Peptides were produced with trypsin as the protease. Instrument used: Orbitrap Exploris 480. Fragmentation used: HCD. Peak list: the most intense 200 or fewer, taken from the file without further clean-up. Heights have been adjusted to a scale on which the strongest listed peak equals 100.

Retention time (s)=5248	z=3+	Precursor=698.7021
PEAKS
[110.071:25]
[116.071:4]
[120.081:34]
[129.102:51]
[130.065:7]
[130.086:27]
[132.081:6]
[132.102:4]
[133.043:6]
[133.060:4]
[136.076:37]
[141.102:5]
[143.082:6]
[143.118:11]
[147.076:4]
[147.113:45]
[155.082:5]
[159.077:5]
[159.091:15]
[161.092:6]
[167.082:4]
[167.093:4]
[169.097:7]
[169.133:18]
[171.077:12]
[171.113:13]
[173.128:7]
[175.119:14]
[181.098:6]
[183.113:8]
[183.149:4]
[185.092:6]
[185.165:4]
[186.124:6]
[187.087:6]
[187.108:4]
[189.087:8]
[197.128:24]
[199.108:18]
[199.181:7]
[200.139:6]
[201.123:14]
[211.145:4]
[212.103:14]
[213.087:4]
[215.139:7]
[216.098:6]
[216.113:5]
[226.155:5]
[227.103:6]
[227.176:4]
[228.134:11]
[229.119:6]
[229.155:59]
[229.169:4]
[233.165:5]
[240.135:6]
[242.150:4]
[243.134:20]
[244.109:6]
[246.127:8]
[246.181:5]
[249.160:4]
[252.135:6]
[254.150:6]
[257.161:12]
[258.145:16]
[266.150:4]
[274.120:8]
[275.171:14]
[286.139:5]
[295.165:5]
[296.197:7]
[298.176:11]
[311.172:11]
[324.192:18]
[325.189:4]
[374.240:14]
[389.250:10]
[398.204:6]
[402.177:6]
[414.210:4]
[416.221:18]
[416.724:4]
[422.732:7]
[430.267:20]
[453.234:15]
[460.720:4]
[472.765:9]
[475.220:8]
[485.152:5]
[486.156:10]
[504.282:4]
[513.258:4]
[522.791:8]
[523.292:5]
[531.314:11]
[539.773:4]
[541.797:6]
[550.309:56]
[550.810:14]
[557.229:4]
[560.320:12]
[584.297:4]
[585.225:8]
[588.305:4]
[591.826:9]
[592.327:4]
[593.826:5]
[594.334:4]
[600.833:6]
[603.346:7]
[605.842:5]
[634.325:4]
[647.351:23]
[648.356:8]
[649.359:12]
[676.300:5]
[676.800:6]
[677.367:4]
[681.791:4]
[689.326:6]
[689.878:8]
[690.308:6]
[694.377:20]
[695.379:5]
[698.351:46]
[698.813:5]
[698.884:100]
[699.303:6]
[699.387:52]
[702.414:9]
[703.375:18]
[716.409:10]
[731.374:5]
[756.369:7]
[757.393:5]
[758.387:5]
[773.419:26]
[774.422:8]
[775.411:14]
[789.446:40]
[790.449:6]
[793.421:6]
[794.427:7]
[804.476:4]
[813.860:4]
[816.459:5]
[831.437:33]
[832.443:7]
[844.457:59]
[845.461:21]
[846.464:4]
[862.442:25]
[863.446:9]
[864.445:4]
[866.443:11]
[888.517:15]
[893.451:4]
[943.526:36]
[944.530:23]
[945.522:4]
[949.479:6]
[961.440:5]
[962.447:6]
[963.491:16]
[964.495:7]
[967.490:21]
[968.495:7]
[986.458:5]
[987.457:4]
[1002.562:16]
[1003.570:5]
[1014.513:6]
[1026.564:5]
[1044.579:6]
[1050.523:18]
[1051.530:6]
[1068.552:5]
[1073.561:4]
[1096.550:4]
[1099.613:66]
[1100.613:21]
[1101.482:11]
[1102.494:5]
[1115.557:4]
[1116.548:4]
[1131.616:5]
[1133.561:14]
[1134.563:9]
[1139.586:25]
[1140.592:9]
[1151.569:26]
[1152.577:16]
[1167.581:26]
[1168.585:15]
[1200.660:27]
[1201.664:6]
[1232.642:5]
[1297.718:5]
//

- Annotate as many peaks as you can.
  147.113 y1 +K | 275.171 y2 +Q | 374.240 y3 +V | 560.320 y4 +W | 647.351 y5 +S | 775.411 y6 +Q | 862.442 y7 +S | 963.491 y8 +T | 1050.523 y9 +S | 1151.569 y10 +T | 226.155 b2 +KP | 773.419 b7 | 844.457 b8 +A | 422.732 b8 2+ | 943.526 b9 +V | 1044.579 b10 +T | 522.791 b10 2+ | 1131.616 b11 +S | 1232.642 b12 +T | 129.102 y1-H2O | 130.086 y1-NH3 | 257.161 y2-H2O | 258.145 y2-NH3 | 757.393 y6-H2O | 1133.561 y10-H2O | 1026.564 b10-H2O | 816.459 a8 | 228.134 internal GAV | 242.150 internal IGA | 402.177 internal QSW | 475.220 internal PTEF | 588.305 internal PTEFI | 120.081 Imm-F | 159.091 Imm-W | 523.292 b10 2+ isotope | 648.356 y5 isotope | 774.422 b7 isotope | 845.461 b8 isotope | 846.464 b8 2nd isotope | 863.446 y7 isotope | 864.445 y7 2nd isotope | 944.530 b9 isotope | 964.495 y8 isotope | 1051.530 y9 isotope | 1134.563 y10-H2O isotope | 1152.577 y10 isotope

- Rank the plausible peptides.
  KPTEFIGAVTSTSQSWVQK
Reliability: confident, 99%

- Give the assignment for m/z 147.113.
  Identity of m/z 147.113: y1 - the last residue (K), charge 1+.

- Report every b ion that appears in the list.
  b2, b7, b8, b9, b10, b11 and b12.

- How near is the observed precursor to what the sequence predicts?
  Calculation gives m/z 698.7004, hence an error of +2.5 ppm.

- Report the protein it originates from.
  Protein 4.1 (EPB41L3, E1B7S3), residues 810 to 828.